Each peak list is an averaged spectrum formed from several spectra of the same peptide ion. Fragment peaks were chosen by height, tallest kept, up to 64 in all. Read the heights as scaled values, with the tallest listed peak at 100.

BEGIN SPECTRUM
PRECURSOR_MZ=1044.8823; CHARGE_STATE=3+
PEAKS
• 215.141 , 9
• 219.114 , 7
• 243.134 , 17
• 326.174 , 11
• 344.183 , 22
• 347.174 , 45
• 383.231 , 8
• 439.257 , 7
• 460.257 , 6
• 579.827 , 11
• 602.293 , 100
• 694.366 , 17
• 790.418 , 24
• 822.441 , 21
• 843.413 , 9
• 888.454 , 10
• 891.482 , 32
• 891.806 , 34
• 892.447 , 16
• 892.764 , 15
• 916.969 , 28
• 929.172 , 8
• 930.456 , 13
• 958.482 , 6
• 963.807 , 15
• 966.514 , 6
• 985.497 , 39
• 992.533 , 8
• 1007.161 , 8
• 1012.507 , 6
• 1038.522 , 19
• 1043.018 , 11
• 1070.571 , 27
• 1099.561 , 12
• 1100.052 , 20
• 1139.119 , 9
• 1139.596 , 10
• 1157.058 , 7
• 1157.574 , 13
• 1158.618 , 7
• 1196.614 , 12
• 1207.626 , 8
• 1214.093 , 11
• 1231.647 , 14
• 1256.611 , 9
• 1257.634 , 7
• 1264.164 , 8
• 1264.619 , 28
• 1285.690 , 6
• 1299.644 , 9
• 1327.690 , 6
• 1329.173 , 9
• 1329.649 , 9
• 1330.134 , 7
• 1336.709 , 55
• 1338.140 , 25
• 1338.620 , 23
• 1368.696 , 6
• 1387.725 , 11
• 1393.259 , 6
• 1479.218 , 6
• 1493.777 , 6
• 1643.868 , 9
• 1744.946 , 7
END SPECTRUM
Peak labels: 219.11 = b2; 347.17 = b3; 460.26 = b4; 579.83 = y11++; 694.37 = y14++; 992.53 = b9; 1139.60 = y22++; 1157.57 = b22-NH3++; 1196.61 = y23++; 1387.73 = y14; 1493.78 = b29++
ID: FAQLPLANHPQ[+0.9840]ITVVDGGDERADSVLAGLK (50%) / FAQLPLAN[+0.9840]HPQITVVDGGDERADSVLAGLK (30%) / FAQ[+0.9840]LPLANHPQITVVDGGDERADSVLAGLK (5%)

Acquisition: In terms of species, the sample is from Escherichia coli. Acquired with HCD fragmentation.